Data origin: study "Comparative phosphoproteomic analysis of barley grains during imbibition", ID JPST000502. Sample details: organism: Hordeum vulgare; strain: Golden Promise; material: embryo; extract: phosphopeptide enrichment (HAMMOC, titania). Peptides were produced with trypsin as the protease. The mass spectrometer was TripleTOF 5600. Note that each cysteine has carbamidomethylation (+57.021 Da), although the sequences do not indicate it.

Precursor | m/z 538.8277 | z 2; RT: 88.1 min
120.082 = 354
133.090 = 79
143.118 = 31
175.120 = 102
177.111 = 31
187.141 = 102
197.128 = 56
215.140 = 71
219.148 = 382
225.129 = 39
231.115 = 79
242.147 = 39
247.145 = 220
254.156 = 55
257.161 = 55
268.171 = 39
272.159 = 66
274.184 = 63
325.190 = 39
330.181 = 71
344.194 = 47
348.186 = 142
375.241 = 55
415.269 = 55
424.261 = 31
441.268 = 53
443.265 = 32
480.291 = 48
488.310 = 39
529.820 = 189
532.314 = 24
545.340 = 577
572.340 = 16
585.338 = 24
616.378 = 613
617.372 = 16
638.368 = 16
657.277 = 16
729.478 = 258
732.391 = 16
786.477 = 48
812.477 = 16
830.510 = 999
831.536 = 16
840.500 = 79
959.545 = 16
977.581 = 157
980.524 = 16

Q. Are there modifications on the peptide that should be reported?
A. No modification to report.

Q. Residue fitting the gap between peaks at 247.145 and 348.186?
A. They sit 101.041 apart, and that matches threonine (T) (residue mass 101.048).

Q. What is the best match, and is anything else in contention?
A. VFTLAGLTVR
Match confidence: high

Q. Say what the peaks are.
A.
830.510	y8
616.378	y6
545.340	y5
219.148	a2
120.082	immonium F
247.145	b2
529.820	p-H2O²⁺
977.581	y9
348.186	b3
175.120	y1
215.140	TL internal
330.181	b3-H2O
272.159	GLT internal
274.184	y2
197.128	TL-H2O internal
257.161	y2-NH3
375.241	y3
480.291	y9-H2O²⁺
443.265	b4-H2O
532.314	b5

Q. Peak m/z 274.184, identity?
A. m/z 274.184 is identified as y2, representing the last 2 residues (VR), charge 1+.

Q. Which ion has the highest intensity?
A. The ion observed at m/z 830.510 is y8. It represents the last 8 residues (TLAGLTVR), charge 1+.

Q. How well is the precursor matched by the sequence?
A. The theoretical value, m/z 538.8268, yields a relative error of +1.7 ppm.